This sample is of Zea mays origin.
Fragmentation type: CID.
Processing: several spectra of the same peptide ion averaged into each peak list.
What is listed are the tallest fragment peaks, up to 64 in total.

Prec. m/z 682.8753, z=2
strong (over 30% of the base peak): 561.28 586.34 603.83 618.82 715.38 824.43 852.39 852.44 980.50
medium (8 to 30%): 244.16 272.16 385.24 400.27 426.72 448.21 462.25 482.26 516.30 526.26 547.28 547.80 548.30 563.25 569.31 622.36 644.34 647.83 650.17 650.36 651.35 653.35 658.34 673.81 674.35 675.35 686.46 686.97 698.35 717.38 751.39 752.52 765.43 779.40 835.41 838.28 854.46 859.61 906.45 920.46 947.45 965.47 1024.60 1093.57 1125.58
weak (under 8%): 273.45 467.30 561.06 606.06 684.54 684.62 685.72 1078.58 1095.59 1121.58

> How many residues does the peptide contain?
Residue count: 11.

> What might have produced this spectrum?
SALIQHEWRPK [confident]

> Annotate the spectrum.
y2 (244.16), b3 (272.16), b4 (385.24), y3 (400.27), y6++ (426.72), y7-NH3++ (482.26), y8++ (547.28), b9++ (561.28), y4-NH3 (569.31), y4 (586.34), y9++ (603.83), a6 (622.36), b6 (650.36), precursor-NH3++ (674.35), y5-NH3 (698.35), y5 (715.38), a7 (751.39), b7 (779.40), y6-NH3 (835.41), y6 (852.44), b8-H2O (947.45), b8 (965.47), y7 (980.50), y8 (1093.57), b9 (1121.58)

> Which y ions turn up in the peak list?
y2, y3, y4, y5, y6, y7, y8 and y9.